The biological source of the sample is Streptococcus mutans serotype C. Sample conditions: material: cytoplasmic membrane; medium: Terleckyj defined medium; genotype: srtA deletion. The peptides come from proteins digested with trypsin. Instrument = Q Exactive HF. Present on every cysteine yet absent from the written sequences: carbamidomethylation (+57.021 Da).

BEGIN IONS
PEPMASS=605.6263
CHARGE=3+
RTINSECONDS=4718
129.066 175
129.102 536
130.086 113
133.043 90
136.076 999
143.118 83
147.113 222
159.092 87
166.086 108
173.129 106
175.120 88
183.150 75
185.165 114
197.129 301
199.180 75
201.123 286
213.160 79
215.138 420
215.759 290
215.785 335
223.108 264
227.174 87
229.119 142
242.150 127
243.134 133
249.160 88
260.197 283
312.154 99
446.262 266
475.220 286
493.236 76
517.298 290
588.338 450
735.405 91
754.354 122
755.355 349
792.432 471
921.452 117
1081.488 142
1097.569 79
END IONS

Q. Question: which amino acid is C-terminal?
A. That is lysine (K).

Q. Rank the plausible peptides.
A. EISYIQCEGFAAGELK [very strong, 99%]

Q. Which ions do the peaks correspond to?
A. 129.066 = internal AG | 129.102 = y1-H2O | 130.086 = y1-NH3 | 133.043 = immonium C(cam) | 136.076 = immonium Y | 147.113 = y1 | 173.129 = internal IS-CO | 201.123 = internal IS | 215.138 = a2 | 242.150 = internal IQ | 243.134 = b2 | 260.197 = y2 | 312.154 = b3-H2O | 446.262 = y4 | 475.220 = b4-H2O | 493.236 = b4 | 517.298 = y5 | 588.338 = y6 | 735.405 = y7 | 792.432 = y8 | 1081.488 = y10

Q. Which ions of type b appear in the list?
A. b2 and b4.